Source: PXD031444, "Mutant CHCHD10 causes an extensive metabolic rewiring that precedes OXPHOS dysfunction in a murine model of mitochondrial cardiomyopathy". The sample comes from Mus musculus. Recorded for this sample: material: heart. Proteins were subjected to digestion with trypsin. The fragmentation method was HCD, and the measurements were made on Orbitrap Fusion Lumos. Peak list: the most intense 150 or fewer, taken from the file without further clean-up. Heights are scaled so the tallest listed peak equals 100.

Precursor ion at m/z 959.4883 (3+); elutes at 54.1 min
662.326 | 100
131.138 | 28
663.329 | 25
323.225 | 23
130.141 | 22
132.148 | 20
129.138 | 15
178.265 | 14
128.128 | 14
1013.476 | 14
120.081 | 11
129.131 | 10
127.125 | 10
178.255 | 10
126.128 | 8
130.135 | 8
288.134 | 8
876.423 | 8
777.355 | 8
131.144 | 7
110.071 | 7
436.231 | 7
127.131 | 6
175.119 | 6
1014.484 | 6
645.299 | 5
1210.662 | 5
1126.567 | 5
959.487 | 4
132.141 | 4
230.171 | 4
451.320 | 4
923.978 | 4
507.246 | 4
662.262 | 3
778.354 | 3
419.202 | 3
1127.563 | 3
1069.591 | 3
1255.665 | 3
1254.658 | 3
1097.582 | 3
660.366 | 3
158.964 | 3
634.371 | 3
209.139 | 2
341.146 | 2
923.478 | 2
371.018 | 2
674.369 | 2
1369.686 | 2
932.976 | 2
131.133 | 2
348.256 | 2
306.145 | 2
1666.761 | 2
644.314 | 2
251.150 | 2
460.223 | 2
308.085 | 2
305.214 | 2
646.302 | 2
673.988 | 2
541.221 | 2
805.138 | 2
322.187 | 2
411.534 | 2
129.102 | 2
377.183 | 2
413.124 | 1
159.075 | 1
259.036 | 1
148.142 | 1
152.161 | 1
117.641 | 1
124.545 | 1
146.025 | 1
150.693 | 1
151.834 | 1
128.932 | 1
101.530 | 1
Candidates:
  GTFASLSELHC[Carbamidomethyl]DK[TMTpro]LHVDPENFR (0.99)
Modifications: carbamidomethylation on C11 and a TMTpro tag on K13
Calculated mass: 2875.4248 Da
Mass error: +6.4 ppm
Intensity explained: 77%
Bond coverage: 11 of 21
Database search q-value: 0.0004
Stretches of unproven order: G1-T2, S5-K13, P18-E19
Fragment annotation: [(175.119, "y1+"), (322.187, "y2+"), (436.231, "y3+"), (662.326, "y5+"), (777.355, "y6+"), (876.423, "y7+"), (1013.476, "y8+"), (507.246, "y8++"), (1126.567, "y9+"), (159.075, "b2+"), (306.145, "b3+"), (377.183, "b4+"), (419.202, "y3-NH3+"), (644.314, "y5-H2O+"), (645.299, "y5-NH3+"), (288.134, "b3-H2O+"), (923.478, "b14-H2O++"), (923.978, "b14-NH3++"), (959.487, "precursor+++"), (251.150, "internal LH"), (341.146, "internal PEN"), (413.124, "internal HC[Carbamidomethyl]D"), (110.071, "immonium H"), (120.081, "immonium F"), (305.214, "tag ion"), (126.128, "tag reporter"), (127.125, "tag reporter"), (127.131, "tag reporter"), (128.128, "tag reporter"), (129.131, "tag reporter"), (129.138, "tag reporter"), (130.135, "tag reporter"), (130.141, "tag reporter"), (131.133, "tag reporter"), (131.138, "tag reporter"), (131.144, "tag reporter"), (132.141, "tag reporter"), (132.148, "tag reporter"), (646.302, "y5-NH3+ M+1"), (663.329, "y5+ M+1"), (778.354, "y6+ M+1"), (1014.484, "y8+ M+1"), (1127.563, "y9+ M+1")]